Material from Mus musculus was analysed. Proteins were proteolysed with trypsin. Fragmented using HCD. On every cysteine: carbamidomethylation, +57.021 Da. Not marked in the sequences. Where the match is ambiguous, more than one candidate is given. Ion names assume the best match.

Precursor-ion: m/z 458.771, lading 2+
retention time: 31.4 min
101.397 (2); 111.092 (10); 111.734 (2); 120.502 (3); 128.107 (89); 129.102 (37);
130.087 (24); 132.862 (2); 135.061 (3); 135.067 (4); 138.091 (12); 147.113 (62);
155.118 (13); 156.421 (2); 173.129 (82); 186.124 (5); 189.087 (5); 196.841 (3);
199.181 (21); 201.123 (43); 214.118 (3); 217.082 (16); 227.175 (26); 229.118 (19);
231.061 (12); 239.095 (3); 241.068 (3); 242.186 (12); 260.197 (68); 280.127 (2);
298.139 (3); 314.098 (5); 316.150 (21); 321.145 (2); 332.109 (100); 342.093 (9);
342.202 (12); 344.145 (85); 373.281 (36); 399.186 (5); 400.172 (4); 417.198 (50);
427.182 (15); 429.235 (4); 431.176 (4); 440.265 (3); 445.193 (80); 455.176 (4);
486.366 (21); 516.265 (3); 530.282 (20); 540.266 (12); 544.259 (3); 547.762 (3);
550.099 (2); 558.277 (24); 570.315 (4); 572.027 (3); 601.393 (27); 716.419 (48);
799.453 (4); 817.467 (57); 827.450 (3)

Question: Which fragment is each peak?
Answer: 147.113: y1, 260.197: y2, 373.281: y3, 486.366: y4, 601.393: y5, 716.419: y6, 817.467: y7, 201.123: b2, 316.150: b3, 431.176: b4, 544.259: b5, 129.102: y1-H2O, 130.087: y1-NH3, 242.186: y2-H2O, 799.453: y7-H2O, 298.139: b3-H2O, 173.129: a2, 516.265: a5, 314.098: internal TDD-H2O, 332.109: internal TDD, 342.202: internal DII, 344.145: internal DDI, 445.193: internal TDDI

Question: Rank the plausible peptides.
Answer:
- VTDDIIIK - 99%

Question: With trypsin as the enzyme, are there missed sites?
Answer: None.